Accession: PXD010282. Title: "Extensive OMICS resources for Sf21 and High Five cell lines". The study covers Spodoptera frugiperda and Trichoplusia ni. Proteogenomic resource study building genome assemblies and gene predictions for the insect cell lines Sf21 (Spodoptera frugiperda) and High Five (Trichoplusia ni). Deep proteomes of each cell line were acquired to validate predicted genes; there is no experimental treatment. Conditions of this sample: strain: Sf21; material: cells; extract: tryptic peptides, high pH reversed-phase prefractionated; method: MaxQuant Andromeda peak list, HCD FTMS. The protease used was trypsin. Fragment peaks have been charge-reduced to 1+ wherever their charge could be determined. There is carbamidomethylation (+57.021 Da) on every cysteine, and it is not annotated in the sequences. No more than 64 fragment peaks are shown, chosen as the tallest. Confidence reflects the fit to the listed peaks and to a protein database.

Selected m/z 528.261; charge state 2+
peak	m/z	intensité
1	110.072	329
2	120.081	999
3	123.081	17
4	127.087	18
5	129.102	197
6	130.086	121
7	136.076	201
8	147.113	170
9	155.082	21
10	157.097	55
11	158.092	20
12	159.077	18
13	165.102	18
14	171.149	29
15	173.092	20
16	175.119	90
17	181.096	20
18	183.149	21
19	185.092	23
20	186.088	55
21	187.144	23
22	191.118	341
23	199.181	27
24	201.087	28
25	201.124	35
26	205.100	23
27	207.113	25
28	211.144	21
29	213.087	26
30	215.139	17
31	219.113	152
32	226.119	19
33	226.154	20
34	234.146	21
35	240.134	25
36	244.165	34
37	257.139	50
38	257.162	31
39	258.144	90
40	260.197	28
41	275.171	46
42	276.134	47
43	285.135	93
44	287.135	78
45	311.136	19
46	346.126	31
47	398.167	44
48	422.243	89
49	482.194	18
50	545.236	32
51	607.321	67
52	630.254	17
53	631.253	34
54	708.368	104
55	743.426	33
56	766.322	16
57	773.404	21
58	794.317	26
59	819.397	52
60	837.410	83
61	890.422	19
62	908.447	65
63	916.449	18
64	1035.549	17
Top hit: FAETGQFQK
Reliability: 0.99
Competing matches: n/a
Formula: C48H70N12O15
Calculated monoisotopic mass: 1054.5084 Da
Matched intensity: 63%
Bonds covered: 7 of 8
Order not fixed by the main ion series: G5-Q6
Fragment annotation: 120.081 (imm. F) | 129.102 (y1-H2O+) | 130.086 (y1-NH3+) | 147.113 (y1+) | 158.092 (internal-GQ-CO) | 159.077 (internal-TG) | 173.092 (internal-AE-CO) | 186.088 (internal-GQ) | 191.118 (a2+) | 201.087 (internal-AE) | 219.113 (b2+) | 257.162 (y2-H2O+) | 258.144 (y2-NH3+) | 275.171 (y2+) | 276.134 (internal-QF) | 287.135 (internal-TGQ) | 422.243 (y3+) | 607.321 (y5+) | 708.368 (y6+) | 819.397 (y7-H2O+) | 837.410 (y7+) | 908.447 (y8+)